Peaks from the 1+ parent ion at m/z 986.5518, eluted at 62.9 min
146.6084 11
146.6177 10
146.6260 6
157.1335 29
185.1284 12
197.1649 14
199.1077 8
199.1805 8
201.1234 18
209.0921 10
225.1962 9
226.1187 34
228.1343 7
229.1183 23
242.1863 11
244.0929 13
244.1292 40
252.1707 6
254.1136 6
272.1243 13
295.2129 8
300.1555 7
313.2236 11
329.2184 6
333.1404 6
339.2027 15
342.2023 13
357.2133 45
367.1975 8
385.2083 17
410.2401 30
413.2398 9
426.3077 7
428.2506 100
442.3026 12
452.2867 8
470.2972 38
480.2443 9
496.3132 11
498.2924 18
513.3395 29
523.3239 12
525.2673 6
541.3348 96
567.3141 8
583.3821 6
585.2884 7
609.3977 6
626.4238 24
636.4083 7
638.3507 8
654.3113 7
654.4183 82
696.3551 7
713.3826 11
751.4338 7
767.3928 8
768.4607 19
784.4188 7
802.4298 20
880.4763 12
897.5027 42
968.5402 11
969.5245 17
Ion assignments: y3 at 333.1404, y7 at 802.4298, b2 at 185.1284, b3 at 313.2236, b4 at 428.2506, b5 at 541.3348, b6 at 654.4183, b7 at 768.4607, b8 at 897.5027, y7-H2O at 784.4188, b4-H2O at 410.2401, b5-H2O at 523.3239, b6-H2O at 636.4083, b7-NH3 at 751.4338, b8-NH3 at 880.4763, a2 at 157.1335, a5 at 513.3395, a6 at 626.4238, precursor-H2O at 968.5402, precursor-NH3 at 969.5245, internal DL-CO at 201.1234, internal IN at 228.1343, internal DL at 229.1183, internal LK at 242.1863, internal NE at 244.0929, internal KD at 244.1292, internal DLI at 342.2023, internal LKD at 357.2133, internal LKDL at 470.2972
Candidate: ALKDLINEA
Chance of being right: 0.99
Competing matches: none close
PTMs: none; Elemental formula: C43H75N11O15; Precursor mass error: +0.1 ppm; Matched intensity: 70%; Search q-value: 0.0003; Protein match: Proliferating cell nuclear antigen (PCNA, P12004); Protein's organism: Homo sapiens; Precursor neutral mass: 985.545 Da; Order not shown by the fragments: A1-L2

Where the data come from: Source organism: Homo sapiens. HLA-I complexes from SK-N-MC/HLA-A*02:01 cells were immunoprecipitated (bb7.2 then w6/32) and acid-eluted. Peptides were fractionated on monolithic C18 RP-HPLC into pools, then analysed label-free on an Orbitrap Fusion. Recorded for this sample: run type: fraction series; strain: SK-N-MC expressing HLA-A*02:01; material: cells; health: Ewing sarcoma; treatment: interferon gamma; dose: 100 IU/mL; time: 24 h; extract: HLA class I peptides (bb7.2 immunoprecipitation); fraction: 9. Proteolytic digestion was not part of the sample preparation. Spectra from Orbitrap Fusion, fragmentation method HCD.